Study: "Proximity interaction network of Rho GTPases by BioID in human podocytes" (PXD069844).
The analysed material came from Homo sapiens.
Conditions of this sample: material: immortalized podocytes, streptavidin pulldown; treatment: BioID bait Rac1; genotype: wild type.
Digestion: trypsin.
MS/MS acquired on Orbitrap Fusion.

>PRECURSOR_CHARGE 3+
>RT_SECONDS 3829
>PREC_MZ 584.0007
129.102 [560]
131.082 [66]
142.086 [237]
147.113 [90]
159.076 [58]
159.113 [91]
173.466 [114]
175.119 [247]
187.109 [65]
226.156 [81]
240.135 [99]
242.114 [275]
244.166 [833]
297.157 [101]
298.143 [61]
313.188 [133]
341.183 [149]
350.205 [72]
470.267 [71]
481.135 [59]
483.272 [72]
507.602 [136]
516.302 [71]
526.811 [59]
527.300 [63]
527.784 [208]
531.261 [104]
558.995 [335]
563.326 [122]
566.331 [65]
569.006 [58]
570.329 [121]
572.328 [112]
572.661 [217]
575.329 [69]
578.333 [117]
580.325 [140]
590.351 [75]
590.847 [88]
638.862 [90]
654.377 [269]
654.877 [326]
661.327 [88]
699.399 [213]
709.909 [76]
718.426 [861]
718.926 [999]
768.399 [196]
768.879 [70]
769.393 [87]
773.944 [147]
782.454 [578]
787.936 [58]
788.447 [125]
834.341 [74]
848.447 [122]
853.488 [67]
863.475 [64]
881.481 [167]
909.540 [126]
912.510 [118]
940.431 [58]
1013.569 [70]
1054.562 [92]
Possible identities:
1) K(+58.01)QKQNRPIPQWIR | 0.75
2) other | 0.25
Fragment matches: y11^2+ iso1 718.926; y11^2+ 718.426; y12^2+ 782.454; y10^2+ iso1 654.877; y10^2+ 654.377; y1 175.119; y5 699.399; y12-NH3^2+ 773.944; y7 909.540; b12^2+ 788.447; precursor-NH3^3+ 578.333; b2-H2O 297.157; a1 159.113; b10^2+ 638.862; y11-NH3^2+ 709.909; y9^2+ 590.351; y5^2+ 350.205; b9-NH3^2+ 566.331; b2-NH3 298.143